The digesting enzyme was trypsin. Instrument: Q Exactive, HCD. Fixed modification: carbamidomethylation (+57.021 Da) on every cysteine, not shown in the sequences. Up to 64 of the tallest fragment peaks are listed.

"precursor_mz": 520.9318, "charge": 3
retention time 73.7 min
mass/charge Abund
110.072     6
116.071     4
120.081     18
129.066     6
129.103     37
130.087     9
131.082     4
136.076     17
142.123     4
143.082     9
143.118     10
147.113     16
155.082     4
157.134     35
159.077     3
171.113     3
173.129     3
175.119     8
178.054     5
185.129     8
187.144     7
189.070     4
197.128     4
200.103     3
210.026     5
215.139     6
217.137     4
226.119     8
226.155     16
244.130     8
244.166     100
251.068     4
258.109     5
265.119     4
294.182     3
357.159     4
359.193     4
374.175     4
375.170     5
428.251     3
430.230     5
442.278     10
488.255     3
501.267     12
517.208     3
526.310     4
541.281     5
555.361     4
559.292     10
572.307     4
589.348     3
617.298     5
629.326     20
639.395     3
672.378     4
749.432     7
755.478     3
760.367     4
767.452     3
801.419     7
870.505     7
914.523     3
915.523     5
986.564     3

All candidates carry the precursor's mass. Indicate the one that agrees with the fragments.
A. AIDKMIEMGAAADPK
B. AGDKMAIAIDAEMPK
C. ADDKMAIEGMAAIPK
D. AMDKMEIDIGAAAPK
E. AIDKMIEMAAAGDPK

Option A, AIDKMIEMGAAADPK. Matched b and y ions by option: 13 for A, 3 for B, 2 for C, 3 for D and 11 for E.

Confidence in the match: 99%
Identified fragments:
internal GA 129.066
y1-18 129.103
y1-17 130.087
internal AA 143.082
y1 147.113
a2 157.134
b2 185.129
internal MG 189.070
internal GAA 200.103
y2-18 226.155
internal DK 244.130
y2 244.166
internal AAD 258.109
y3 359.193
internal MIE 374.175
internal DKM 375.170
b4 428.251
y4 430.230
internal IDKM 488.255
y5 501.267
b5-18 541.281
b5 559.292
y6 572.307
y7 629.326
b6 672.378
y8 760.367
b7 801.419